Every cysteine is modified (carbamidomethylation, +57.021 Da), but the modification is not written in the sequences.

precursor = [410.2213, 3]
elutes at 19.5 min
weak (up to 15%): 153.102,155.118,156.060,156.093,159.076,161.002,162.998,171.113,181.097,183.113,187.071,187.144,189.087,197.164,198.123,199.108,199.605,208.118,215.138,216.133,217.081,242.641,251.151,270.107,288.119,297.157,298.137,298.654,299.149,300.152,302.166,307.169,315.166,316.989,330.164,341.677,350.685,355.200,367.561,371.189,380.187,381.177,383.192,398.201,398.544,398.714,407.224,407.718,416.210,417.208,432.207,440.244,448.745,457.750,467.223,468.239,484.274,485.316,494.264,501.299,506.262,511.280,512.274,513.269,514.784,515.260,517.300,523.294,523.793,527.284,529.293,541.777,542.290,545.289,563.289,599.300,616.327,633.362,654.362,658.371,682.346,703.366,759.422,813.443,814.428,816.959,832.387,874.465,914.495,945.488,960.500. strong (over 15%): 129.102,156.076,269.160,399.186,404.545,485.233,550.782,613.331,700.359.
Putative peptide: KADTISKSELH (99%)
Chemical formula: C52H89N15O19; Monoisotopic mass: 1227.6459 Da; Error: -3.1 ppm; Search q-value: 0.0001; From protein: Septin-8 (SEPTIN8, Q92599); Position in protein: 187-197; Precursor neutral mass: 1227.642 Da; Order not fixed by the main ion series: none
Peaks accounted for:
- y1, 156.076
- internal-AD-CO, 159.076
- b2-NH3, 183.113
- internal-AD, 187.071
- internal-TI-CO, 187.144
- internal-DT-CO, 189.087
- internal-SK-H2O, 198.123
- y3²⁺, 199.605
- internal-TI, 215.138
- internal-SK, 216.133
- internal-DT, 217.081
- y2-H2O, 251.151
- y2, 269.160
- internal-ADT-H2O, 270.107
- internal-ADT, 288.119
- b3-H2O, 297.157
- b3-NH3, 298.137
- y5-NH3²⁺, 298.654
- b6-NH3²⁺, 300.152
- y5²⁺, 307.169
- b3, 315.166
- internal-DTI, 330.164
- y6-H2O²⁺, 341.677
- y6²⁺, 350.685
- y3-H2O, 380.187
- y3, 398.201
- y7-NH3²⁺, 398.714
- b4-NH3, 399.186
- precursor-NH3³⁺, 404.545
- y7²⁺, 407.224
- b8-NH3²⁺, 407.718
- b4, 416.210
- internal-SKSE, 432.207
- y8-H2O²⁺, 448.745
- y8²⁺, 457.750
- y4-H2O, 467.223
- y4, 485.233
- a5, 501.299
- y9-H2O²⁺, 506.262
- b5-H2O, 511.280
- b5-NH3, 512.274
- y9²⁺, 515.260
- b5, 529.293
- y10-H2O²⁺, 541.777
- y10²⁺, 550.782
- b6-NH3, 599.300
- y5, 613.331
- b6, 616.327
- y6-H2O, 682.346
- y6, 700.359
- y7, 813.443
- b8-NH3, 814.428
- y8, 914.495
- b9, 960.500

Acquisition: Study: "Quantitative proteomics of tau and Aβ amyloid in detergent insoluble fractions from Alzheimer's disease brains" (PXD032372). Taxon: Homo sapiens. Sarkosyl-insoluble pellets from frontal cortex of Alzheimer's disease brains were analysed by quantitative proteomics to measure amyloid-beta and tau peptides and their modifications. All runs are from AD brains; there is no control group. Sample details: material: frontal cortex; clinical group: Alzheimer's disease. Protease: Lys-N. The fragmentation method was HCD, and the measurements were made on Orbitrap Eclipse.